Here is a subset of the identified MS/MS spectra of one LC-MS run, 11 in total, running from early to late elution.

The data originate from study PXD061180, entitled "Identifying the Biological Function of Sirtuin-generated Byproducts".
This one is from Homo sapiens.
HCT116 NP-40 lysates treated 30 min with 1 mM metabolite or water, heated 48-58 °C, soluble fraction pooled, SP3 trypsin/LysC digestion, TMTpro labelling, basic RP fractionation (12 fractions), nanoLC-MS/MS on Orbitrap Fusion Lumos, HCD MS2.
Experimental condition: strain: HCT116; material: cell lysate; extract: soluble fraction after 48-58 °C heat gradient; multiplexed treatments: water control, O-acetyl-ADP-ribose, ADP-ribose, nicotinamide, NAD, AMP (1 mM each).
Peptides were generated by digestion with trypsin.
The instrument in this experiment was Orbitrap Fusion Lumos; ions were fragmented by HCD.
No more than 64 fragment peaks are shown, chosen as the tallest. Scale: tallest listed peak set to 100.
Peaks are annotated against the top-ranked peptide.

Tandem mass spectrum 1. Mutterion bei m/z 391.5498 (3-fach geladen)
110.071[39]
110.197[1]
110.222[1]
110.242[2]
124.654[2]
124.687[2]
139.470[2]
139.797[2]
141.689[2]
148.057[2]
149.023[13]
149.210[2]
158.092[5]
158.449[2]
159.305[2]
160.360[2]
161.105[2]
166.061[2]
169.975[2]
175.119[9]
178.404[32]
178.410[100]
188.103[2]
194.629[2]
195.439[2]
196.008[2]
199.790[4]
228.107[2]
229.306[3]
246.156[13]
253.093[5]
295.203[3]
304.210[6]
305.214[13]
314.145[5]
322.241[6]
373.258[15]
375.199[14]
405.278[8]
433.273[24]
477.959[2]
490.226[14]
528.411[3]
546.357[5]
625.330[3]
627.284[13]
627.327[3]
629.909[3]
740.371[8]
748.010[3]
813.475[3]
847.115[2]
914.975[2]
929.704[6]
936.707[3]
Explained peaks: 175.119 [y1 +R], 246.156 [y2 +A], 375.199 [y3 +E], 188.103 [y3^2+], 490.226 [y4 +D], 627.284 [y5 +H], 314.145 [y5^2+], 740.371 [y6 +L], 433.273 [b1 +(tmtpro)-Q], 546.357 [b2 +L], 158.092 [y1-NH3], 405.278 [a1], 110.071 [H immonium], 305.214 [intact tag]
Matches:
1) (tmtpro)-QLHDEAR [99%]
Modified residues: a TMTpro tag on the N-terminus | Cleavages seen: 6 of 6 | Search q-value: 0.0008 | Taxon: Homo sapiens

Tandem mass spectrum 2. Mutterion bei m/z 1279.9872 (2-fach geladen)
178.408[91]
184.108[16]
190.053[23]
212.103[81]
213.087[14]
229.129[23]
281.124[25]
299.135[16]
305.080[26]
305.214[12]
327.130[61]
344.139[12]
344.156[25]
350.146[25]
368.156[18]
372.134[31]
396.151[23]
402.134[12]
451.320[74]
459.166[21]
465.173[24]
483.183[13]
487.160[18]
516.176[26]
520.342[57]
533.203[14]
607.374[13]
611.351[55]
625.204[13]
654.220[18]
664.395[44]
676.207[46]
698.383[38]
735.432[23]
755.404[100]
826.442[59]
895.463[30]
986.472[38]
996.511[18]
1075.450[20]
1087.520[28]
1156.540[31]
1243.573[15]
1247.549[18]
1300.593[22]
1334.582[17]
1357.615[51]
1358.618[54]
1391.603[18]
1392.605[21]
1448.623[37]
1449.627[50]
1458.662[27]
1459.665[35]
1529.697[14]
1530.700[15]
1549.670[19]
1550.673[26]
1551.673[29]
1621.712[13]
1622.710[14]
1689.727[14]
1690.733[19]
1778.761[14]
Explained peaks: 451.320 [y1 +K(tmtpro)], 611.351 [y2 +C(cam)], 698.383 [y3 +S], 190.053 [b1 +(ac)-M(ox)], 305.080 [b2 +D], 402.134 [b3 +P], 516.176 [b4 +N], 676.207 [b5 +C(cam)], 305.214 [intact tag]
Matches:
1) (ac)-M(ox)DPNC(cam)SC(cam)ATGGSC(cam)SC(cam)ASSC(cam)K(tmtpro) [90%]
Modified residues: acetylation on the N-terminus, oxidation on M1, carbamidomethylation on C5, carbamidomethylation on C7, carbamidomethylation on C13, carbamidomethylation on C15, carbamidomethylation on C19 and a TMTpro tag on K20 | Cleavages seen: 8 of 19 | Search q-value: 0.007 | Taxon: Homo sapiens

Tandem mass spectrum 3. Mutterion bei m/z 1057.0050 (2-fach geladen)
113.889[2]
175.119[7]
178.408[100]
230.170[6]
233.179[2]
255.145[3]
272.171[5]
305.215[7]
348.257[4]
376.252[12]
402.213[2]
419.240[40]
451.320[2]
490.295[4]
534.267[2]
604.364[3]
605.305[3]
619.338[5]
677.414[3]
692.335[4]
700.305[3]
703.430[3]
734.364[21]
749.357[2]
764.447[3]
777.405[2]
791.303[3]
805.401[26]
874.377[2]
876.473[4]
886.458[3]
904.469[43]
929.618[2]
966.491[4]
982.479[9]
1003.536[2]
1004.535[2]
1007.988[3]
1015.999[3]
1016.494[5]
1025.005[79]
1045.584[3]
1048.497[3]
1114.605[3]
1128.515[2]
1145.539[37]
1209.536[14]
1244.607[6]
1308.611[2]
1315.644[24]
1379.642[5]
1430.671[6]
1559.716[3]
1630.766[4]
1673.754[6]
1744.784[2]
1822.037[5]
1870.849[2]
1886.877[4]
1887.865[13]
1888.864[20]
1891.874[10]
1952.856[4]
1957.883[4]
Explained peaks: 175.119 [y1 +R], 272.171 [y2 +P], 419.240 [y3 +F], 534.267 [y4 +D], 605.305 [y5 +A], 692.335 [y6 +S], 1209.536 [y10], 1308.611 [y11 +V], 1379.642 [y12 +A], 376.252 [b1 +(tmtpro)-A], 490.295 [b2 +N], 619.338 [b3 +E], 734.364 [b4 +D], 805.401 [b5 +A], 904.469 [b6 +V], 1114.605 [b8 +PL], 255.145 [y2-NH3], 402.213 [y3-NH3], 1145.539 [y10-CH4SO], 1244.607 [y11-CH4SO], 1315.644 [y12-CH4SO], 1430.671 [y13-CH4SO], 1559.716 [y14-CH4SO], 1673.754 [y15-CH4SO], 886.458 [b6-H2O], 1630.766 [b13-CH4SO], 348.257 [a1], 777.405 [a5], 876.473 [a6], 1025.005 [prec-CH4SO^2+], 1048.497 [prec-NH3^2+], 305.215 [intact tag]
Matches:
1) (tmtpro)-ANEDAVPLC(cam)M(ox)SADFPR [99%]
Modified residues: a TMTpro tag on the N-terminus, carbamidomethylation on C9 and oxidation on M10 | Cleavages seen: 13 of 15 | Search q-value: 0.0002 | Taxon: Homo sapiens

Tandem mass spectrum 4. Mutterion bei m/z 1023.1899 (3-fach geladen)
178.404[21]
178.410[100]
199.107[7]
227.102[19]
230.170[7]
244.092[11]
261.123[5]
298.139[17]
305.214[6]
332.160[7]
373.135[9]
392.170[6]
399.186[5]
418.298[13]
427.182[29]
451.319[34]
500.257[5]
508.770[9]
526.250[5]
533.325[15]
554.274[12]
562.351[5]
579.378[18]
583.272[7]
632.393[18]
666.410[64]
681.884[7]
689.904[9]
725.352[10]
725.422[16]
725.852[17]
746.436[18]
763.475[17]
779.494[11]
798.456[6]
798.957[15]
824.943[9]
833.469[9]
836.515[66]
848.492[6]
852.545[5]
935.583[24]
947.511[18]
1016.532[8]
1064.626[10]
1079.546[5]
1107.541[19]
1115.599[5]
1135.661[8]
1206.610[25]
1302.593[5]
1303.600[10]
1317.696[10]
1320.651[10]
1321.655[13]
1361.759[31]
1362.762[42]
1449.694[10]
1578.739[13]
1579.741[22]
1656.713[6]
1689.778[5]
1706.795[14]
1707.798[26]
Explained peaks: 451.319 [y1 +K(tmtpro)], 579.378 [y2 +Q], 666.410 [y3 +S], 779.494 [y4 +I], 836.515 [y5 +G], 935.583 [y6 +V], 1064.626 [y7 +E], 1135.661 [y8 +A], 1361.759 [y10 +PE], 418.298 [b1 +(tmtpro)-L], 533.325 [b2 +D], 632.393 [b3 +V], 746.436 [b4 +N], 833.469 [b5 +S], 947.511 [b6 +N], 1107.541 [b7 +C(cam)], 1206.610 [b8 +V], 1320.651 [b9 +N], 1449.694 [b10 +E], 1578.739 [b11 +E], 1706.795 [b12 +Q], 562.351 [y2-NH3], 1689.778 [b12-NH3], 1079.546 [a7], 199.107 [internal-PE-CO], 227.102 [internal-PE], 244.092 [internal-NE], 298.139 [internal-PEA], 373.135 [internal-NEE], 427.182 [internal-PEAE], 526.250 [internal-PEAEV], 583.272 [internal-PEAEVG], 305.214 [intact tag], 1321.655 [b9 iso1], 1362.762 [y10 iso1], 1579.741 [b11 iso1], 1707.798 [b12 iso1]
Matches:
1) (tmtpro)-LDVNSNC(cam)VNEEQPEAEVGISQK(tmtpro) [99%]
Modified residues: a TMTpro tag on the N-terminus, carbamidomethylation on C7 and a TMTpro tag on K22 | Cleavages seen: 20 of 21 | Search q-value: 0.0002 | Taxon: Homo sapiens

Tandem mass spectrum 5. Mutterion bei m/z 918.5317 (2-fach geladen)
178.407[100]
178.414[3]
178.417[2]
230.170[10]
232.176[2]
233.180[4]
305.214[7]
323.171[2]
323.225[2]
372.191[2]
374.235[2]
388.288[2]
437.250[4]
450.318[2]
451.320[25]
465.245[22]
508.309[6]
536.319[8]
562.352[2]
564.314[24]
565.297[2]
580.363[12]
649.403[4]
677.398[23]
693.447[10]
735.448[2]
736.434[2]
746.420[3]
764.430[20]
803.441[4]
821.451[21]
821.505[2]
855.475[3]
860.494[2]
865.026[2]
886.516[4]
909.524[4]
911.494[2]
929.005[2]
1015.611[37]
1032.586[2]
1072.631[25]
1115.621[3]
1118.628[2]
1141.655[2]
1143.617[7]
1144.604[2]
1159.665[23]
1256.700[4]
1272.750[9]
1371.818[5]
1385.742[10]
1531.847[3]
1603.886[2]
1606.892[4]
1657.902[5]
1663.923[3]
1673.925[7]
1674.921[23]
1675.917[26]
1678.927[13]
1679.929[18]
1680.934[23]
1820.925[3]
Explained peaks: 451.320 [y1 +K(tmtpro)], 580.363 [y2 +E], 693.447 [y3 +L], 821.505 [y4 +Q], 1015.611 [y6 +PP], 508.309 [y6^2+], 1072.631 [y7 +G], 1159.665 [y8 +S], 1272.750 [y9 +L], 1371.818 [y10 +V], 465.245 [b1 +(tmtpro)-C(cam)], 564.314 [b2 +V], 677.398 [b3 +L], 764.430 [b4 +S], 821.451 [b5 +G], 1143.617 [b8 +PPQ], 1256.700 [b9 +L], 1385.742 [b10 +E], 562.352 [y2-H2O], 1141.655 [y8-H2O], 746.420 [b4-H2O], 803.441 [b5-H2O], 437.250 [a1], 536.319 [a2], 649.403 [a3], 736.434 [a4], 1115.621 [a8], 909.524 [prec-H2O^2+], 323.171 [internal-PPQ], 565.297 [internal-PPQLE], 305.214 [intact tag]
Matches:
1) (tmtpro)-C(cam)VLSGPPQLEK(tmtpro) [99%]
Modified residues: a TMTpro tag on the N-terminus, carbamidomethylation on C1 and a TMTpro tag on K11 | Cleavages seen: 9 of 10 | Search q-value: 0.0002 | Taxon: Homo sapiens

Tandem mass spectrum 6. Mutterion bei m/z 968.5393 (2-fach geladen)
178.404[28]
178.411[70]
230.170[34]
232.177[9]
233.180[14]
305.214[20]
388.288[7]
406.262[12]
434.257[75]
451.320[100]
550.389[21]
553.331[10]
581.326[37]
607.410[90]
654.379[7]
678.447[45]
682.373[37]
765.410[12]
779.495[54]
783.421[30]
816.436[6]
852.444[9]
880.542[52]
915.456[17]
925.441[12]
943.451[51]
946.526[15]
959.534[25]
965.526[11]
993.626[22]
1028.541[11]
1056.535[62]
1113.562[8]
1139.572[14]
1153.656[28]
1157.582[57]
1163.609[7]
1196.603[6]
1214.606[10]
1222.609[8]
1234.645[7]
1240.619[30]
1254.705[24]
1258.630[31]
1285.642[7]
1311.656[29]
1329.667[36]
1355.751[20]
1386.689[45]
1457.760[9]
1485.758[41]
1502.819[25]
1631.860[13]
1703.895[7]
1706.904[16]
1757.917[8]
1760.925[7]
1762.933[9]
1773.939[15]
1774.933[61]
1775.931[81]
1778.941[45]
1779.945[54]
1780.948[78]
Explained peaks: 451.320 [y1 +K(tmtpro)], 550.389 [y2 +V], 607.410 [y3 +G], 678.447 [y4 +A], 779.495 [y5 +T], 880.542 [y6 +T], 993.626 [y7 +L], 1153.656 [y8 +C(cam)], 1254.705 [y9 +T], 1355.751 [y10 +T], 1502.819 [y11 +F], 434.257 [b1 +(tmtpro)-E], 581.326 [b2 +F], 682.373 [b3 +T], 783.421 [b4 +T], 943.451 [b5 +C(cam)], 1056.535 [b6 +L], 1157.582 [b7 +T], 1258.630 [b8 +T], 1329.667 [b9 +A], 1386.689 [b10 +G], 1485.758 [b11 +V], 765.410 [b4-H2O], 925.441 [b5-H2O], 1139.572 [b7-H2O], 1240.619 [b8-H2O], 1311.656 [b9-H2O], 406.262 [a1], 553.331 [a2], 654.379 [a3], 915.456 [a5], 1028.541 [a6], 1457.760 [a11], 959.534 [prec-H2O^2+], 305.214 [intact tag]
Matches:
1) (tmtpro)-EFTTC(cam)LTTAGVK(tmtpro) [99%]
Modified residues: a TMTpro tag on the N-terminus, carbamidomethylation on C5 and a TMTpro tag on K12 | Cleavages seen: 11 of 11 | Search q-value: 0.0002 | Taxon: Homo sapiens

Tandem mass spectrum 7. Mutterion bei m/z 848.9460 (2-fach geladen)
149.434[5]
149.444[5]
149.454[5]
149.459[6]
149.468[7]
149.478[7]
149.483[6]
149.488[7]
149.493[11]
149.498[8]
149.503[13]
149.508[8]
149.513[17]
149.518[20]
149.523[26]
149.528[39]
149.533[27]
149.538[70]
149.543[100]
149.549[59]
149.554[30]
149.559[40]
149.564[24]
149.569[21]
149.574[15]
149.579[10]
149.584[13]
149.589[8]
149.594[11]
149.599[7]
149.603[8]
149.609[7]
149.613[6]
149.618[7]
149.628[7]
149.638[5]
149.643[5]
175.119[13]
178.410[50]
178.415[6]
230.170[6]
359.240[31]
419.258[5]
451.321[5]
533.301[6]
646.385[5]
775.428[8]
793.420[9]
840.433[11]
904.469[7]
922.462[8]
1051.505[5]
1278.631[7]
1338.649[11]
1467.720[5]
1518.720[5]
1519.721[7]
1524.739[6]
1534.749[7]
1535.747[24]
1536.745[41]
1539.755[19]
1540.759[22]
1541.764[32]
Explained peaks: 175.119 [y1 +R], 359.240 [y3 +IA], 793.420 [y7], 922.462 [y8 +E], 1051.505 [y9 +E], 1278.631 [y11 +NL], 419.258 [b1 +(tmtpro)-N], 533.301 [b2 +N], 646.385 [b3 +L], 775.428 [b4 +E], 904.469 [b5 +E], 1338.649 [b9], 840.433 [prec-NH3^2+]
Matches:
1) (tmtpro)-NNLEETAFDIAR [90%]
Modified residues: a TMTpro tag on the N-terminus | Cleavages seen: 7 of 11 | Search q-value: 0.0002 | Taxon: Homo sapiens

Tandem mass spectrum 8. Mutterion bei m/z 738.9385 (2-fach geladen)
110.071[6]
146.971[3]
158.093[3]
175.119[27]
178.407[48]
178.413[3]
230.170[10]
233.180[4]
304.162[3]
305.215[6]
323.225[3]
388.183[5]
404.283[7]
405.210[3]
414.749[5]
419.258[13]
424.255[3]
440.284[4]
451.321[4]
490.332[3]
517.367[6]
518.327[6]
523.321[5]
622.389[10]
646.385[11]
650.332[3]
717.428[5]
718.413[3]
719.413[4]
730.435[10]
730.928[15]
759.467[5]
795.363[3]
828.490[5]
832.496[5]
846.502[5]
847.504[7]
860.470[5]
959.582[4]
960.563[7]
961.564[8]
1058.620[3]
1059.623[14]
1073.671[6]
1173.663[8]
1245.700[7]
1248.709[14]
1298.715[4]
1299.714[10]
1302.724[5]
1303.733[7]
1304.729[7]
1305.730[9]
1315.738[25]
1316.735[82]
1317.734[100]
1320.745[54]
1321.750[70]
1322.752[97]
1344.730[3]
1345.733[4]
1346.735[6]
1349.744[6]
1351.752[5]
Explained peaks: 175.119 [y1 +R], 304.162 [y2 +E], 405.210 [y3 +T], 718.413 [y6 +SLL], 1058.620 [y9 +VQL], 419.258 [b1 +(tmtpro)-N], 518.327 [b2 +V], 646.385 [b3 +Q], 759.467 [b4 +L], 846.502 [b5 +S], 959.582 [b6 +L], 158.093 [y1-NH3], 388.183 [y3-NH3], 828.490 [b5-H2O], 490.332 [a2], 305.215 [intact tag]
Matches:
1) (tmtpro)-NVQLSLLTER [90%]
Modified residues: a TMTpro tag on the N-terminus | Cleavages seen: 9 of 9 | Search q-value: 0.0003 | Taxon: Homo sapiens

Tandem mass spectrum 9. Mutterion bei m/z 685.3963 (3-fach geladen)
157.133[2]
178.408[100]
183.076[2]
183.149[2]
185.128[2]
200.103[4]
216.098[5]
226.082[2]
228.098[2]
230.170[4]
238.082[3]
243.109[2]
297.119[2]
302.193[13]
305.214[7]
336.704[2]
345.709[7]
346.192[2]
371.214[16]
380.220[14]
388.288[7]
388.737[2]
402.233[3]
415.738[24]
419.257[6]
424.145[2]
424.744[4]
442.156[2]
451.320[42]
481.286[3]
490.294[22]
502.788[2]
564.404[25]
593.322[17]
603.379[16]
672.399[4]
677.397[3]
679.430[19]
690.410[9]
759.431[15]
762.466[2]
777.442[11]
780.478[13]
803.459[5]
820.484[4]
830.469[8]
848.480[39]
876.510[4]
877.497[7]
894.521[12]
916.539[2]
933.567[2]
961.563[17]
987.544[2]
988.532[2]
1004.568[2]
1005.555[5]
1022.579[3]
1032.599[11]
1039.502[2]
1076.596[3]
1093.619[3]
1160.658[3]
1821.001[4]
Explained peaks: 451.320 [y1 +K(tmtpro)], 564.404 [y2 +L], 679.430 [y3 +D], 780.478 [y4 +T], 894.521 [y5 +N], 1022.579 [y6 +Q], 1093.619 [y7 +A], 419.257 [b1 +(tmtpro)-N], 490.294 [b2 +A], 603.379 [b3 +L], 690.410 [b4 +S], 777.442 [b5 +S], 848.480 [b6 +A], 961.563 [b7 +L], 1032.599 [b8 +A], 1160.658 [b9 +Q], 762.466 [y4-H2O], 876.510 [y5-H2O], 877.497 [y5-NH3], 1004.568 [y6-H2O], 1005.555 [y6-NH3], 502.788 [y6-H2O^2+], 1076.596 [y7-NH3], 672.399 [b4-H2O], 759.431 [b5-H2O], 830.469 [b6-H2O], 820.484 [a6], 933.567 [a7], 157.133 [internal-AL-CO], 185.128 [internal-AL], 200.103 [internal-AQ], 216.098 [internal-NT], 243.109 [internal-QN], 305.214 [intact tag]
Matches:
1) (tmtpro)-NALSSALAQNTDLK(tmtpro) [99%]
Modified residues: a TMTpro tag on the N-terminus and a TMTpro tag on K14 | Cleavages seen: 13 of 13 | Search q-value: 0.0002 | Taxon: Homo sapiens

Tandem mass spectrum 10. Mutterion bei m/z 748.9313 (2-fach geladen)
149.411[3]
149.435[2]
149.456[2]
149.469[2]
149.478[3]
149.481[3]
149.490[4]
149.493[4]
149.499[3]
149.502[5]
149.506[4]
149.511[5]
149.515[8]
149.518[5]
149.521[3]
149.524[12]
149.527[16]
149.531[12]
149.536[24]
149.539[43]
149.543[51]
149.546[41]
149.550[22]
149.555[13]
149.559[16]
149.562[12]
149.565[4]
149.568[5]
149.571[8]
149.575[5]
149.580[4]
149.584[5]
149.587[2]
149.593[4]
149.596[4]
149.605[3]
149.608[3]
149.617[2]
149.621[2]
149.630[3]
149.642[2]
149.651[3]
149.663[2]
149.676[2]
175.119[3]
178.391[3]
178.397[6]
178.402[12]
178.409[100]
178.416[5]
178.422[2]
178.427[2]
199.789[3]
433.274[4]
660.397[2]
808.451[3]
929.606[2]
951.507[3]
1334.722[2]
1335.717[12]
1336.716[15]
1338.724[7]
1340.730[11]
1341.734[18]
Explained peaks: 175.119 [y1 +R], 951.507 [y7], 433.274 [b1 +(tmtpro)-Q], 660.397 [b3 +IN]
Matches:
1) (tmtpro)-QINWTVLYR [90%]
Modified residues: a TMTpro tag on the N-terminus | Cleavages seen: 4 of 8 | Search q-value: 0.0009 | Taxon: Homo sapiens

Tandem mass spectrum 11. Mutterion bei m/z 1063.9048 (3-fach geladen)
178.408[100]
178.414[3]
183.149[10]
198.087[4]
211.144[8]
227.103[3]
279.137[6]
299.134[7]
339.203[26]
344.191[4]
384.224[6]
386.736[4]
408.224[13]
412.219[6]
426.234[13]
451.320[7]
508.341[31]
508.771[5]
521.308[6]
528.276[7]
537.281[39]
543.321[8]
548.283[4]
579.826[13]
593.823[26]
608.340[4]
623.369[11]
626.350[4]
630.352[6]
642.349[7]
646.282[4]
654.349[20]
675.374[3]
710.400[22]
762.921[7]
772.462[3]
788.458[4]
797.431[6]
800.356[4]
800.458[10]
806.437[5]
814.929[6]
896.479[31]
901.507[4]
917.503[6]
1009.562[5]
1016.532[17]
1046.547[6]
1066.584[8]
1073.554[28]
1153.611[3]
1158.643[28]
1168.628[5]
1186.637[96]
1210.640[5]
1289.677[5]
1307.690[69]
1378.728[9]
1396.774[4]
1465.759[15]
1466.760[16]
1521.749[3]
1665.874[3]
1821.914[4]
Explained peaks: 451.320 [y1 +K(tmtpro)], 508.341 [y2 +G], 623.369 [y3 +D], 710.400 [y4 +S], 896.479 [y5 +W], 1009.562 [y6 +I], 1066.584 [y7 +G], 1153.611 [y8 +S], 1210.640 [y9 +G], 1307.690 [y10 +P], 654.349 [y10^2+], 1378.728 [y11 +A], 1465.759 [y12 +S], 1665.874 [y14 +SI], 543.321 [b2 +(tmtpro)-TH], 630.352 [b3 +S], 344.191 [b4^2+ +G], 800.458 [b5 +L], 901.507 [b6 +T], 1016.532 [b7 +D], 508.771 [b7^2+], 1073.554 [b8 +G], 537.281 [b8^2+], 1186.637 [b9 +I], 593.823 [b9^2+], 642.349 [b10^2+ +P], 1396.774 [b11 +L], 762.921 [b12^2+ +Q], 806.437 [b13^2+ +S], 1289.677 [y10-H2O], 528.276 [b8-H2O^2+], 1168.628 [b9-H2O], 797.431 [b13-H2O^2+], 772.462 [a5], 1158.643 [a9], 183.149 [internal-IP-CO], 211.144 [internal-IP], 299.134 [internal-PGSG], 339.203 [internal-PLQ], 412.219 [internal-PGSGI], 426.234 [internal-PLQS], 626.350 [internal-PLQSIS], 1466.760 [y12 iso1]
Matches:
1) (tmtpro)-THSGLTDGIPLQSISAPGSGIWSDGK(tmtpro) [99%]
Modified residues: a TMTpro tag on the N-terminus and a TMTpro tag on K26 | Cleavages seen: 24 of 25 | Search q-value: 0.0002 | Taxon: Homo sapiens